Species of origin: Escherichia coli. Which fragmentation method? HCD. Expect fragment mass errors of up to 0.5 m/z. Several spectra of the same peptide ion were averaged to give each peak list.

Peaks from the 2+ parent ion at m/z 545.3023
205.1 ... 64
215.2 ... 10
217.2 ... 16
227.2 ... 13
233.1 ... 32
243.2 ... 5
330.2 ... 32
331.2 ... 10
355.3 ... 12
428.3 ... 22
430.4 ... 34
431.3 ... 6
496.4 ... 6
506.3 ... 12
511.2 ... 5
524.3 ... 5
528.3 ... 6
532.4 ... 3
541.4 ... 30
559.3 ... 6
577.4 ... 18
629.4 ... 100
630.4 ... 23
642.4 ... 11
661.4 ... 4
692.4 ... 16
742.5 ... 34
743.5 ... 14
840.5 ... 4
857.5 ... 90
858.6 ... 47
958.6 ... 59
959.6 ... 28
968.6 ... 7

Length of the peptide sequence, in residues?
Number of residues: 10.

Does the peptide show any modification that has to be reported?
No modification to report.

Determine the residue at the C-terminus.
Lysine, i.e. K.

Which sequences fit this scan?
MTDIAQLLGK (99%)

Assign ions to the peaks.
205.1 → a2
215.2 → b2-H2O
233.1 → b2
330.2 → b3-H2O
430.4 → y4
431.3 → y4 isotope
532.4 → b5
541.4 → y5-NH3
629.4 → y6
630.4 → y6 isotope
642.4 → b6-H2O
742.5 → y7
743.5 → y7 isotope
840.5 → y8-NH3
857.5 → y8
858.6 → y8 isotope
958.6 → y9
959.6 → y9 isotope

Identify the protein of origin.
Fructose-bisphosphate aldolase class 1 (fbaB, P0A991), residues 1 to 10.

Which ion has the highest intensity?
The m/z 629.4 peak is y6, meaning the last 6 residues (AQLLGK), charge 1+.

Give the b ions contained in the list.
b2 and b5.

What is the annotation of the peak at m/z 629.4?
m/z 629.4 represents y6, namely the last 6 residues (AQLLGK), charge 1+.